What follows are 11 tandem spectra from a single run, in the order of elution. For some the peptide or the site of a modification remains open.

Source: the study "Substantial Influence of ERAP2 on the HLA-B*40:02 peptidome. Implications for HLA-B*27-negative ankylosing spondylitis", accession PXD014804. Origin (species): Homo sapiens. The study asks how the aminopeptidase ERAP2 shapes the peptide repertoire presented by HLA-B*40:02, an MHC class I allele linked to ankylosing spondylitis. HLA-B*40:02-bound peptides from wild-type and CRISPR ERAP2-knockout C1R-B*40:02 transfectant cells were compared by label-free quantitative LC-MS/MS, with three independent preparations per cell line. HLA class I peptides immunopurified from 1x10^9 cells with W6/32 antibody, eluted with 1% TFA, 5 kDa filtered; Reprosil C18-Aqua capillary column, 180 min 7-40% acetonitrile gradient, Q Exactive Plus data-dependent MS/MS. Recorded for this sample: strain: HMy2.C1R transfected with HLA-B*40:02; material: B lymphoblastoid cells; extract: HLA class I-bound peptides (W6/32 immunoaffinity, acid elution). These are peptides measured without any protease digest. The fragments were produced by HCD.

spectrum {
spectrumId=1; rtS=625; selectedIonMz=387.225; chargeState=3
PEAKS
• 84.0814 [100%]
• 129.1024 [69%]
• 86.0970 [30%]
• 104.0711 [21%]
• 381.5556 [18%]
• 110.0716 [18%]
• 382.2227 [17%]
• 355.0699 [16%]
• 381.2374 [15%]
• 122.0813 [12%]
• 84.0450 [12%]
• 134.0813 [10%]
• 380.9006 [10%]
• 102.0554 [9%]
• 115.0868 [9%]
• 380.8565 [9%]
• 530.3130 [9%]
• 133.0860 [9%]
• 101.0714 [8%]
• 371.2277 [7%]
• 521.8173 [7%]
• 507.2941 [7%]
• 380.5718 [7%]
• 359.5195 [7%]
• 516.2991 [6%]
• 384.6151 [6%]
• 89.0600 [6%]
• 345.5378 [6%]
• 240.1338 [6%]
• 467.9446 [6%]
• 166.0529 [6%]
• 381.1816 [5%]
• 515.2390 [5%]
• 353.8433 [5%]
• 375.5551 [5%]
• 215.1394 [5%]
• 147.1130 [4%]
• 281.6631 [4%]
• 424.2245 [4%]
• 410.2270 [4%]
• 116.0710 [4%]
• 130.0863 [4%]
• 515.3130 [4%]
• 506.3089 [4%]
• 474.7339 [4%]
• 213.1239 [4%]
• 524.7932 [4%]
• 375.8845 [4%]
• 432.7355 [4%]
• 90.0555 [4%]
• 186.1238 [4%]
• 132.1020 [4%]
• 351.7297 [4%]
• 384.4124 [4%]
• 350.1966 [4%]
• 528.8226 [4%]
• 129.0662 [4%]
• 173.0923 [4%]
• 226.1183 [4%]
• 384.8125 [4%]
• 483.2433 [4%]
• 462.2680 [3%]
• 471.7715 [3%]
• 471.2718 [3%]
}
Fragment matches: 90.06 is y(1) +A | 351.73 is y(6)^2+ | 516.30 is y(9)^2+ +EAE | 471.77 is b(8)^2+ | 507.29 is y(9)-H2O^2+ | 240.13 is b(2)-H2O | 381.56 is precursor-NH3^3+ | 84.05 is immonium E-H2O | 84.08 is immonium K-NH3 | 86.10 is immonium L/I | 102.06 is immonium E
Sequence: KEAEDKIKKA
Est. probability: 0.75
Measured neutral mass: 1158.653 Da

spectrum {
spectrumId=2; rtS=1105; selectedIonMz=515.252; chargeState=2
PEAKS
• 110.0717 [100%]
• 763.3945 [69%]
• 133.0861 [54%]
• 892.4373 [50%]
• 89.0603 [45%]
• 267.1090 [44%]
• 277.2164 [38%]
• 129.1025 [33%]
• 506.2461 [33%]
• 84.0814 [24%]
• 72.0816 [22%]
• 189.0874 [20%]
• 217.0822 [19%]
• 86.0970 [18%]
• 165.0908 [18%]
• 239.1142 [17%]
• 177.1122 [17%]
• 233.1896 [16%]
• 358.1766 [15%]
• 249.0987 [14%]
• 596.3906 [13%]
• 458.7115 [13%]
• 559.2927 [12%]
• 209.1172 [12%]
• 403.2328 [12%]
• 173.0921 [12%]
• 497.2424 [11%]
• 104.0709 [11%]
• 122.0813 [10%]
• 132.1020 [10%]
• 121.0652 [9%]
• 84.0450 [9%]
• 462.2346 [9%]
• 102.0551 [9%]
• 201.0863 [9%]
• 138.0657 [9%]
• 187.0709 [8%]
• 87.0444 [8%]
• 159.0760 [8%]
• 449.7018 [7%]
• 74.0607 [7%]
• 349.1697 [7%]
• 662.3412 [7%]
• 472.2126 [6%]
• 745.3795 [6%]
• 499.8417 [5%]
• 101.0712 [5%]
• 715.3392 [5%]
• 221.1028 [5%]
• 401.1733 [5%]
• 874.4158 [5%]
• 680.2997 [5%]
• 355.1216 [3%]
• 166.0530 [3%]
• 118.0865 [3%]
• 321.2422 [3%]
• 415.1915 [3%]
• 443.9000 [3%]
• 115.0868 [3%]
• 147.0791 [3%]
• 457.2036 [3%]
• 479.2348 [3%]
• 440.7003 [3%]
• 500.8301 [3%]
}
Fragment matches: 132.10 is y(1) +L | 662.34 is y(6) | 763.39 is y(7) +T | 892.44 is y(8) +E | 267.11 is b(2) +HE | 449.70 is b(8)^2+ | 745.38 is y(7)-H2O | 249.10 is b(2)-H2O | 440.70 is b(8)-H2O^2+ | 239.11 is a(2) | 506.25 is precursor-H2O^2+ | 74.06 is immonium T | 84.05 is immonium E-H2O | 86.10 is immonium L/I | 102.06 is immonium E | 110.07 is immonium H
Sequence: HETGRESTL
Est. probability: 0.98
Modified residues: none
Molecular formula: C41H68N14O17
Calculated monoisotopic mass: 1028.4887 Da
Bonds covered: 4 of 8
Protein match: Small subunit processome component 20 homolog (UTP20, O75691)
Species: Homo sapiens
Measured neutral mass: 1028.489 Da

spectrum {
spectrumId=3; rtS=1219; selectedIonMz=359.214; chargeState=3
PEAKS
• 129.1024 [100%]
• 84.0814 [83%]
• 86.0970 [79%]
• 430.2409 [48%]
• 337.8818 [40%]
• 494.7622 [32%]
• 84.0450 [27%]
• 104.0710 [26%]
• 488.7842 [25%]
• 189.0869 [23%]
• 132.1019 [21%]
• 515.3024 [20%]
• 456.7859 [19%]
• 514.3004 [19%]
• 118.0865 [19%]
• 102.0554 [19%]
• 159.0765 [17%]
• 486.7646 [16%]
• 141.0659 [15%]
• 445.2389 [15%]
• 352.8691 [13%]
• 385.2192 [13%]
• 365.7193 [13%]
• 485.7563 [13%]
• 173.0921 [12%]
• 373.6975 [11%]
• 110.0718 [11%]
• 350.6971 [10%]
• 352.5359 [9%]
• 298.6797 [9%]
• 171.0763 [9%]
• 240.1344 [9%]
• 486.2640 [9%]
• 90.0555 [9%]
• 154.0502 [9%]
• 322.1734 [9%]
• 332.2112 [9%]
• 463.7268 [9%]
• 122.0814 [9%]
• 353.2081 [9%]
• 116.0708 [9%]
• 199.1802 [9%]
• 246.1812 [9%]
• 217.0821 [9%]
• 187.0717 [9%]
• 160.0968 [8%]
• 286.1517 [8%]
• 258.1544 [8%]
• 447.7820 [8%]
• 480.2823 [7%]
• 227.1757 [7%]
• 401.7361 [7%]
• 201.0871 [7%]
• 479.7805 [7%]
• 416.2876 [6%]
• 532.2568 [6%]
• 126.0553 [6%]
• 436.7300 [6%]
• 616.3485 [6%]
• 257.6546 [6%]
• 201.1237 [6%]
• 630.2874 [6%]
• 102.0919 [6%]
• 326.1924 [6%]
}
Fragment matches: 118.09 is y(1) +V | 246.18 is y(2) +K | 416.29 is y(4) +AV | 286.15 is b(2) +RE | 385.22 is b(3) +V | 532.26 is b(4) +M[Oxidation] | 479.78 is b(8)^2+ | 258.15 is a(2) | 337.88 is precursor-CH4SO^3+ | 353.21 is precursor-H2O^3+ | 84.05 is immonium E-H2O | 84.08 is immonium K-NH3 | 102.06 is immonium E | 480.28 is b(8)^2+ 13C
Sequence: REVM[Oxidation]KAVKV
Est. probability: 0.90
Modified residues: oxidation on M4
Molecular formula: C46H86N14O13S
Calculated monoisotopic mass: 1074.6220 Da
Bonds covered: 6 of 8
Protein match: Xaa-Pro dipeptidase (PEPD, P12955)
Species: Homo sapiens
Measured neutral mass: 1074.620 Da

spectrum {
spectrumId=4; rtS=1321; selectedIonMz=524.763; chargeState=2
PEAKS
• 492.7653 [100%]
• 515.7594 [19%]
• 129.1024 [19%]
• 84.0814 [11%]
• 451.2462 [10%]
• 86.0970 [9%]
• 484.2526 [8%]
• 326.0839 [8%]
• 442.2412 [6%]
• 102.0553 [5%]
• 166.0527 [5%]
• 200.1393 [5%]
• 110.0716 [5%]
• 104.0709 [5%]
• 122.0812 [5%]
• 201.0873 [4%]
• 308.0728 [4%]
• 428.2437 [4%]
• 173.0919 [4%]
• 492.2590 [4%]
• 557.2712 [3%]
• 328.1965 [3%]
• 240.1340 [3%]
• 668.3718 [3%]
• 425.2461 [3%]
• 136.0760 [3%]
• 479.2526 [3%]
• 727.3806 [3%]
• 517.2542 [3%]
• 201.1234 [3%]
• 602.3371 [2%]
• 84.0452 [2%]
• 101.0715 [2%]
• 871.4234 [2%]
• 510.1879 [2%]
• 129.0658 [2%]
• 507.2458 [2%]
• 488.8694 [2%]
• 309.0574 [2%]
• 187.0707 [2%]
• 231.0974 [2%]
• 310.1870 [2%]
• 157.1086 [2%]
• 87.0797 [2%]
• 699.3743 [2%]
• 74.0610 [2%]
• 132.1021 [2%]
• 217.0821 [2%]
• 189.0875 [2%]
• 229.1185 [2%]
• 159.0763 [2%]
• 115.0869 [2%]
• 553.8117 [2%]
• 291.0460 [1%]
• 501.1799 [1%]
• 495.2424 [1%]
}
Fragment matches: 166.05 is y(1) +M[Oxidation] | 492.26 is y(4) +GLR | 557.27 is b(5) | 727.38 is b(7) +GL | 442.24 is b(8)^2+ +R | 699.37 is a(7) | 492.77 is precursor-CH4SO^2+ | 515.76 is precursor-H2O^2+ | 84.05 is immonium E-H2O | 86.10 is immonium L/I | 102.06 is immonium E
Sequence: REAAEGLRM[Oxidation]
Est. probability: 0.80
Measured neutral mass: 1047.511 Da

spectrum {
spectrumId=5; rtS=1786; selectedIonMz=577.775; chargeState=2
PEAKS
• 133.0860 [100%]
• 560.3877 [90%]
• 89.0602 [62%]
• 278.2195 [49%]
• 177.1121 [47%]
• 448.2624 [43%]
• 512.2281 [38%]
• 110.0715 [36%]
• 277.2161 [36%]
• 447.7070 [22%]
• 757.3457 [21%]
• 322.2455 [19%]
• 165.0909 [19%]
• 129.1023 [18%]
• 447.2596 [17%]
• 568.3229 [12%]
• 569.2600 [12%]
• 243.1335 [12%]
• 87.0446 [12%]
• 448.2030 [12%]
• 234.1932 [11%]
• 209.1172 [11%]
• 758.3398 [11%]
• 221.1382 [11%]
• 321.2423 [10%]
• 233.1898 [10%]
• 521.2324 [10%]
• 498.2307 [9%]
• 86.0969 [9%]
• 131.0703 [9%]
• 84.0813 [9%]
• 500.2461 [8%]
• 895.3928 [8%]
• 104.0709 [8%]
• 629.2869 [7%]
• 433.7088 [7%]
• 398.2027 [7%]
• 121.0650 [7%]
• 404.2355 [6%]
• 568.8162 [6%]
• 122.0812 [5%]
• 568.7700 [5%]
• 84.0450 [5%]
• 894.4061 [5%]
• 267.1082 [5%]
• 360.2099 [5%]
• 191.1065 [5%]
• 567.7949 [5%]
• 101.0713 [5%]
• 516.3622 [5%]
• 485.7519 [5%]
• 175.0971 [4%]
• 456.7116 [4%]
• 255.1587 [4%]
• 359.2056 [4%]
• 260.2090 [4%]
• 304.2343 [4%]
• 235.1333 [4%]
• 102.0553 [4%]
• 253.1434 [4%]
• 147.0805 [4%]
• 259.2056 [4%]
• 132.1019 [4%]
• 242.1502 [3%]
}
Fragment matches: 132.10 is y(1) +L | 629.29 is b(5) | 758.34 is b(6) +E | 895.39 is b(7) +H | 448.20 is b(7)^2+ | 512.23 is b(8)^2+ +Q | 242.15 is y(2)-H2O | 243.13 is y(2)-NH3 | 568.77 is precursor-H2O^2+ | 569.26 is precursor-NH3^2+ | 84.05 is immonium E-H2O | 84.08 is immonium K-NH3 | 86.10 is immonium L/I | 101.07 is immonium Q | 102.06 is immonium E | 110.07 is immonium H
Sequence: KEENQEHQL
Est. probability: 0.85
Modified residues: none
Molecular formula: C47H75N15O19
Calculated monoisotopic mass: 1153.5364 Da
Bonds covered: 4 of 8
Protein match: Dickkopf-like protein 1 (DKKL1, Q9UK85)
Species: Homo sapiens
Measured neutral mass: 1153.535 Da

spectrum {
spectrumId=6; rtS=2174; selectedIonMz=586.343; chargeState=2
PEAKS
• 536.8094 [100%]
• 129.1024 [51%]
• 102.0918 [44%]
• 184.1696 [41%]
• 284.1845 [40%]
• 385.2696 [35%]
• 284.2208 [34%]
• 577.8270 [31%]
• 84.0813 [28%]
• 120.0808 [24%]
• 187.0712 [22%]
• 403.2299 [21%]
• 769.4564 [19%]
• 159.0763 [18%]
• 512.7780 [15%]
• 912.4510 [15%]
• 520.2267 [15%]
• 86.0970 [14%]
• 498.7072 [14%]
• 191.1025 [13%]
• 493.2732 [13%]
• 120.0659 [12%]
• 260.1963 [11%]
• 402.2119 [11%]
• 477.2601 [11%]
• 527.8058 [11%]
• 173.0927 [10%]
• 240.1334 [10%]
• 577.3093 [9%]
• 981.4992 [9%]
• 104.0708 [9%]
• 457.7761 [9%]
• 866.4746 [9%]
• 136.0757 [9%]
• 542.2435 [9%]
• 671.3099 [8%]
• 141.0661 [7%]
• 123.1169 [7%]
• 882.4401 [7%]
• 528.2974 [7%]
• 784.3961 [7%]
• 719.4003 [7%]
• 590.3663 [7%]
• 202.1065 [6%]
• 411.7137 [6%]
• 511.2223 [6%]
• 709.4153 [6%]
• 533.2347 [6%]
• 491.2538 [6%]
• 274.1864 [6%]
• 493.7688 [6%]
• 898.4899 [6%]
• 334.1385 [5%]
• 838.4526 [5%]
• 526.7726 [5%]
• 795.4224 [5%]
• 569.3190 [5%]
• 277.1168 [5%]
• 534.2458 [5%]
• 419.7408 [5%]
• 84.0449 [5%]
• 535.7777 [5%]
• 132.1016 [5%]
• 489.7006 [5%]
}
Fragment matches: 274.19 is y(2) +RV | 403.23 is y(3) +E | 457.78 is y(7)^2+ | 769.46 is b(6) | 898.49 is b(7) +E | 527.81 is b(8)^2+ +R | 240.13 is b(2)-H2O | 577.83 is precursor-NH3^2+ | 84.04 is immonium E-H2O | 84.08 is immonium K-NH3 | 86.10 is immonium L/I
Sequence: KERLLEERV
Est. probability: 0.90
Modified residues: none
Molecular formula: C50H90N16O16
Calculated monoisotopic mass: 1170.6721 Da
Bonds covered: 4 of 8
Protein match: Armadillo repeat-containing protein 8 (ARMC8, Q8IUR7)
Species: Homo sapiens
Measured neutral mass: 1170.671 Da

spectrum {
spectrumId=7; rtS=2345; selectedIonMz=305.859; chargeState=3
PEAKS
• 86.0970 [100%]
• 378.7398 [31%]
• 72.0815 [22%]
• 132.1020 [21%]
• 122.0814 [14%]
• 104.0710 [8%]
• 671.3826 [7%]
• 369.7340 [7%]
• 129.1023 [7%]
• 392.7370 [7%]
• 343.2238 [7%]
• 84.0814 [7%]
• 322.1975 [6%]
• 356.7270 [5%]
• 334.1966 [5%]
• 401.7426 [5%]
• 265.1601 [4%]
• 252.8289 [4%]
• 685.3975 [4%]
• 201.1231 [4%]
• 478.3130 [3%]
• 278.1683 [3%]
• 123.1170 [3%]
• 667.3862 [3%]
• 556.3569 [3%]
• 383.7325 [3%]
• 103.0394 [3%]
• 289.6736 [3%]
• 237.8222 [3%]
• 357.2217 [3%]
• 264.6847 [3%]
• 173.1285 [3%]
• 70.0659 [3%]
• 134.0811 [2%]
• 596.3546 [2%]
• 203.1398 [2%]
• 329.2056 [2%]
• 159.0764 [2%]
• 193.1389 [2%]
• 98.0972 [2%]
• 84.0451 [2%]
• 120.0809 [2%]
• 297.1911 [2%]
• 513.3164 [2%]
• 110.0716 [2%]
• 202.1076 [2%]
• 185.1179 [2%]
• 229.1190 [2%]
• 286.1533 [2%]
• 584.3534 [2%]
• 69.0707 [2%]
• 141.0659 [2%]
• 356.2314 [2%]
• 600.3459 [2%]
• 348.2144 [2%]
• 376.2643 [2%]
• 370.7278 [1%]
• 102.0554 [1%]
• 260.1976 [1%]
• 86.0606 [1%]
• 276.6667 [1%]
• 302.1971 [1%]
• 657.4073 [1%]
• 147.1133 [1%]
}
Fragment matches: 132.10 is y(1) +L | 203.14 is y(2) +A | 401.74 is y(7)^2+ | 229.12 is b(2) +LD | 513.32 is b(4) +RK | 357.22 is b(6)^2+ +TV | 392.74 is b(7)^2+ +A | 596.35 is b(5)-H2O | 348.21 is b(6)-H2O^2+ | 383.73 is b(7)-H2O^2+ | 201.12 is a(2) | 72.08 is immonium V | 84.08 is immonium K-NH3 | 86.10 is immonium L/I
Sequence: LDRKTVAL
Est. probability: 0.95
Modified residues: none
Molecular formula: C40H74N12O12
Calculated monoisotopic mass: 914.5549 Da
Bonds covered: 5 of 7
Protein match: Serine/threonine-protein kinase Nek6 (NEK6, Q9HC98)
Species: Homo sapiens
Measured neutral mass: 914.555 Da

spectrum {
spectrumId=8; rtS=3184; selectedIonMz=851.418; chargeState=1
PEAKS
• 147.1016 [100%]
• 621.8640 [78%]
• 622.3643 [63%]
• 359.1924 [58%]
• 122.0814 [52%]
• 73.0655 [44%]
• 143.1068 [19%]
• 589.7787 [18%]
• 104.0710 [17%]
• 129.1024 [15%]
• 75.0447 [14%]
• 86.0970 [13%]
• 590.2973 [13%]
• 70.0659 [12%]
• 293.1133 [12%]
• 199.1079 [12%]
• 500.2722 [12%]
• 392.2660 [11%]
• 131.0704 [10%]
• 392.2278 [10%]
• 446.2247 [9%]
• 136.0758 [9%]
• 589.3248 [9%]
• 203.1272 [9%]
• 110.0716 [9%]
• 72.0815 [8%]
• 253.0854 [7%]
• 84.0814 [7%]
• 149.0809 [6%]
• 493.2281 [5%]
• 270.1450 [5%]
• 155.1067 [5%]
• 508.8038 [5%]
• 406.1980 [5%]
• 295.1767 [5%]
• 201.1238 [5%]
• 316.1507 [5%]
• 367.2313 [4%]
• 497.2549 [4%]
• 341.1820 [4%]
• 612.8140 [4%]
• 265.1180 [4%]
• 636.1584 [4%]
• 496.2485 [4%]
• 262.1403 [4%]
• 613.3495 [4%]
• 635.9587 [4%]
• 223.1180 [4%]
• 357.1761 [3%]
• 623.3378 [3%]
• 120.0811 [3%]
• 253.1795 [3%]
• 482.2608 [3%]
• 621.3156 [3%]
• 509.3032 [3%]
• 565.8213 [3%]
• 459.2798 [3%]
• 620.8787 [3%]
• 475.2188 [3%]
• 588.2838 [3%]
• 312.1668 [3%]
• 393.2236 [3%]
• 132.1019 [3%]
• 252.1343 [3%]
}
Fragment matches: 262.14 is y(3) +TAA | 359.19 is y(4) +P | 446.22 is y(5) +S | 293.11 is b(2) +YE | 406.20 is b(3) +L | 493.23 is b(4) +S | 341.18 is y(4)-H2O | 475.22 is b(4)-H2O | 265.12 is a(2) | 70.07 is immonium P | 86.10 is immonium L/I | 136.08 is immonium Y
Sequence: YELSPTAA
Est. probability: 0.98
Modified residues: none
Molecular formula: C38H58N8O14
Calculated monoisotopic mass: 850.4072 Da
Bonds covered: 4 of 7
Protein match: Proteasome subunit beta type-2 (PSMB2, P49721)
Species: Homo sapiens
Measured neutral mass: 850.411 Da

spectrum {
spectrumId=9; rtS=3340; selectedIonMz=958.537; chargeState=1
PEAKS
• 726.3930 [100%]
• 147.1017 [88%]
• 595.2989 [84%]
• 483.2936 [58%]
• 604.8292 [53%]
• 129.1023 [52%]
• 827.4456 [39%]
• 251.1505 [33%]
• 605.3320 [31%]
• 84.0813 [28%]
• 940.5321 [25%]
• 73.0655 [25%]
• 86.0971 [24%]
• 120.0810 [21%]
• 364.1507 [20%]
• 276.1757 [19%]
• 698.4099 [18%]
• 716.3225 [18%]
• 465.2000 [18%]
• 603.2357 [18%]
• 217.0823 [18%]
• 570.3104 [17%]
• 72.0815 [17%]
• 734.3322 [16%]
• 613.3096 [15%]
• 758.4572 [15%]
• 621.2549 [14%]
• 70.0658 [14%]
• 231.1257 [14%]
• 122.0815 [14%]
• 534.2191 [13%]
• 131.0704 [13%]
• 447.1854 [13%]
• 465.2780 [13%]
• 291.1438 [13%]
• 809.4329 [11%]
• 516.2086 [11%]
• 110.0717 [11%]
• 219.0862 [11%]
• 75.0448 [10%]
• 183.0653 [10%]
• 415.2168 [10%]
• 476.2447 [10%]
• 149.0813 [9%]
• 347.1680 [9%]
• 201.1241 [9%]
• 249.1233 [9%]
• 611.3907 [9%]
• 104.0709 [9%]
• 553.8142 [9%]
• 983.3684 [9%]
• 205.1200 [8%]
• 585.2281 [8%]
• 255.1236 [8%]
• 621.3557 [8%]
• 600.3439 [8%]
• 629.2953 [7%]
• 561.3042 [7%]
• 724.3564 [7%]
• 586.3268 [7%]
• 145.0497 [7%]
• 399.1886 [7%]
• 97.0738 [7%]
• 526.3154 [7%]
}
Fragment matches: 483.29 is y(4) | 611.39 is y(5) +K | 758.46 is y(6) +F | 476.24 is b(4) | 613.31 is b(5) +H | 726.39 is b(6) +L | 827.45 is b(7) +T | 465.28 is y(4)-H2O | 595.30 is b(5)-H2O | 809.43 is b(7)-H2O | 940.53 is precursor-H2O | 526.32 is internal FKHL | 84.08 is immonium K-NH3 | 86.10 is immonium L/I | 110.07 is immonium H | 120.08 is immonium F
Sequence: AEFKHLTL
Est. probability: 0.99
Modified residues: none
Molecular formula: C45H71N11O12
Calculated monoisotopic mass: 957.5284 Da
Bonds covered: 6 of 7
Protein match: Signal transducer and activator of transcription 3 (STAT3, P40763)
Species: Homo sapiens
Measured neutral mass: 957.530 Da

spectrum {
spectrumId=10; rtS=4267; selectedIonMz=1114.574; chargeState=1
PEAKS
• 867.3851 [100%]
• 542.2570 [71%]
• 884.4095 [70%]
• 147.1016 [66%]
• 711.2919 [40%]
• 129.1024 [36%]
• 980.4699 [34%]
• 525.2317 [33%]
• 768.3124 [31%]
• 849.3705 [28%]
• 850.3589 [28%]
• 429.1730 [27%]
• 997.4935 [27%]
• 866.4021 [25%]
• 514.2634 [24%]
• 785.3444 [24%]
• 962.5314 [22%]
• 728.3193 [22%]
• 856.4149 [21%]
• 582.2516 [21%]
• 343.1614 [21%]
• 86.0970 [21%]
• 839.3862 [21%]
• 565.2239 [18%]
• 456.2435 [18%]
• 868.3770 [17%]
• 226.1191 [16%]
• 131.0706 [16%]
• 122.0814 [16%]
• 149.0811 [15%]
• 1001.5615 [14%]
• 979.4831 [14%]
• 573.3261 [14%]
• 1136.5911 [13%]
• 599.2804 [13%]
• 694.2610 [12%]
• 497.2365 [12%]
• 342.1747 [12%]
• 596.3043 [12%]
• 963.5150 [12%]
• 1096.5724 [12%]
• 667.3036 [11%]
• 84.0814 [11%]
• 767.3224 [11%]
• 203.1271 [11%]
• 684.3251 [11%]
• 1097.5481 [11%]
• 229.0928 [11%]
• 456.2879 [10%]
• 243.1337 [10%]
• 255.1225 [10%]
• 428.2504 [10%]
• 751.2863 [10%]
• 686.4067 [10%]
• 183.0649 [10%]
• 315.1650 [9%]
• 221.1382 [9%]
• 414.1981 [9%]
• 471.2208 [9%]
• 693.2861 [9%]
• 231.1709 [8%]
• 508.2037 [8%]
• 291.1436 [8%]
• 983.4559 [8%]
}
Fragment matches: 231.17 is y(2) +IV | 573.33 is y(6) | 686.41 is y(7) +L | 429.17 is b(4) | 542.26 is b(5) +L | 599.28 is b(6) +G | 728.32 is b(7) +E | 785.34 is b(8) +G | 884.41 is b(9) +V | 997.49 is b(10) +I | 525.23 is b(5)-NH3 | 582.25 is b(6)-NH3 | 711.29 is b(7)-NH3 | 767.32 is b(8)-H2O | 768.31 is b(8)-NH3 | 866.40 is b(9)-H2O | 867.39 is b(9)-NH3 | 979.48 is b(10)-H2O | 980.47 is b(10)-NH3 | 514.26 is a(5) | 856.41 is a(9) | 1096.57 is precursor-H2O | 1097.55 is precursor-NH3 | 229.09 is internal NN | 342.17 is internal NNL | 343.16 is internal GEGV | 414.20 is internal NLGE | 471.22 is internal ENNL | 86.10 is immonium L/I
Sequence: AENNLGEGVIV
Est. probability: 0.99
Modified residues: none
Molecular formula: C47H79N13O18
Calculated monoisotopic mass: 1113.5666 Da
Bonds covered: 7 of 10
Measured neutral mass: 1113.567 Da

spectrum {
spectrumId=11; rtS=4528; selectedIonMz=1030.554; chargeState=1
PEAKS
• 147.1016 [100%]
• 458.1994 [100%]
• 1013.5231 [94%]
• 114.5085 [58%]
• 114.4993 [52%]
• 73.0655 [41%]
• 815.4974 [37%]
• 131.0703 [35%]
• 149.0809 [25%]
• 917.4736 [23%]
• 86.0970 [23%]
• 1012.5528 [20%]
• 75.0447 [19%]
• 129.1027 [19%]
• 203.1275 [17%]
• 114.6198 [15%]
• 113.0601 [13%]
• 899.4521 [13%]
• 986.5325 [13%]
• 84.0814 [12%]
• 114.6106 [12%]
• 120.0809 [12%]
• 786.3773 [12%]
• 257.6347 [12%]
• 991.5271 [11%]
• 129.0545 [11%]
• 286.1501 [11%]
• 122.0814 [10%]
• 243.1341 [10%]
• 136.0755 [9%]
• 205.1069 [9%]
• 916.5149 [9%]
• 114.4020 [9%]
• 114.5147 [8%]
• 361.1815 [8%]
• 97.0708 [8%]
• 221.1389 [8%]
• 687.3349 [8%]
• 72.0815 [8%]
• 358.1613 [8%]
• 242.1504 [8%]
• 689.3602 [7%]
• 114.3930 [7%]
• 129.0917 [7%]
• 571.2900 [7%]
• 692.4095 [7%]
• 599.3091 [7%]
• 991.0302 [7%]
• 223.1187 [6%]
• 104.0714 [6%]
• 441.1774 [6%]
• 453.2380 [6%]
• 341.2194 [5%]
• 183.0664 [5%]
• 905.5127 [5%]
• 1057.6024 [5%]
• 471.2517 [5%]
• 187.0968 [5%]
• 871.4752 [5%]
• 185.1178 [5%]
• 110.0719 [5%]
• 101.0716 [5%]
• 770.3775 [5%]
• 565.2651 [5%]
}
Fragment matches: 286.15 is b(2) +RE | 458.20 is b(4) +GD | 571.29 is b(5) +L | 786.38 is b(7) +TN | 899.45 is b(8) +L | 341.22 is y(3)-H2O | 441.18 is b(4)-NH3 | 1012.55 is precursor-H2O | 1013.52 is precursor-NH3 | 86.10 is immonium L/I
Sequence: REGDLTNLL
Est. probability: 0.95
Modified residues: none
Molecular formula: C43H75N13O16
Calculated monoisotopic mass: 1029.5455 Da
Bonds covered: 5 of 8
Protein match: Fanconi anemia group I protein (FANCI, Q9NVI1)
Species: Homo sapiens
Measured neutral mass: 1029.547 Da